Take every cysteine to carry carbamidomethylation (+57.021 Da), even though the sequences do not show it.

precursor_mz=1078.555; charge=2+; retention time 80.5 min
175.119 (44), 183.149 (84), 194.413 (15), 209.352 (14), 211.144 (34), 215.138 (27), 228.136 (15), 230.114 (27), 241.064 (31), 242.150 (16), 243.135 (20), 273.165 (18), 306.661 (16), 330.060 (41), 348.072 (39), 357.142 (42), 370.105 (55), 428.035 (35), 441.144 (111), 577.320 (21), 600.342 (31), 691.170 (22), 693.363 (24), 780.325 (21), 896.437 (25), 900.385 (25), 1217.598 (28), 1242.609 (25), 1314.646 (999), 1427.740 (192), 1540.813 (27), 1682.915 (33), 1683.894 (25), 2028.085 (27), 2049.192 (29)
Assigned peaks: 175.119 y1, 183.149 int. LP-CO, 211.144 int. LP, 228.136 int. LN, 242.150 int. VAA, 357.142 b4-H2O, 1217.598 y10, 1314.646 y11, 1427.740 y12, 1540.813 y13, 1682.915 y15
First choice: ESGTVAALLPGAFYFLNETR (good, 90%)
Theoretical neutral mass: 2155.0950 Da | Share of listed intensity explained: 68% | Measured neutral mass: 2155.095 Da

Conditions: Runs appear to be phosphoproteomic analyses (HAMMOC phosphopeptide enrichment) of Klebsiella pneumoniae and a magA-related sample. The proteins were cleaved with trypsin.